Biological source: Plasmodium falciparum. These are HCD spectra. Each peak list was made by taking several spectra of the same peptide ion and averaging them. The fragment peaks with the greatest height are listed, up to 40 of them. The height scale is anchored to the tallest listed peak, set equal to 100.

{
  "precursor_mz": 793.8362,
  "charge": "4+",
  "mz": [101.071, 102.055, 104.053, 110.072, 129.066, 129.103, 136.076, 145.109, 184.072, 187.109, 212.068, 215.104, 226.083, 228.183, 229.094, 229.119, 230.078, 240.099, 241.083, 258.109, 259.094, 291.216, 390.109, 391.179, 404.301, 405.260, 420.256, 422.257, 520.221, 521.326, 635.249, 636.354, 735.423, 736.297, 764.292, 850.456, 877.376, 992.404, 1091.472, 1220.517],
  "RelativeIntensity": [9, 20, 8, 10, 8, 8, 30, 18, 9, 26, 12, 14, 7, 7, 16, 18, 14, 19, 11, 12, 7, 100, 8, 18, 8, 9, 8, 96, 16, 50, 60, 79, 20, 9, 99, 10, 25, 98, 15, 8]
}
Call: (itraq4)-MDEDEIDVEQENNNDNC(cam)NDVDVMK(itraq4)
Probability correct: 0.99
Also possible: none in contention
Mods: an iTRAQ 4-plex tag on the N-terminus, carbamidomethylation on C17 and an iTRAQ 4-plex tag on K24
Calculated mass: 3171.3158 Da
Matched intensity: 87%
Annotated peaks:
101.071: immonium Q
102.055: immonium E
104.053: immonium M
145.109: tag ion
187.109: internal DV-CO
215.104: internal DV
229.094: internal NN
229.119: internal ID
230.078: internal ND
240.099: internal EQ-H2O
258.109: internal EQ
291.216: y1
390.109: internal DNC(cam)
391.179: b2
422.257: y2
520.221: b3
521.326: y3
635.249: b4
636.354: y4
735.423: y5
736.297: a5
764.292: b5
850.456: y6
877.376: b6
992.404: b7
1091.472: b8
1220.517: b9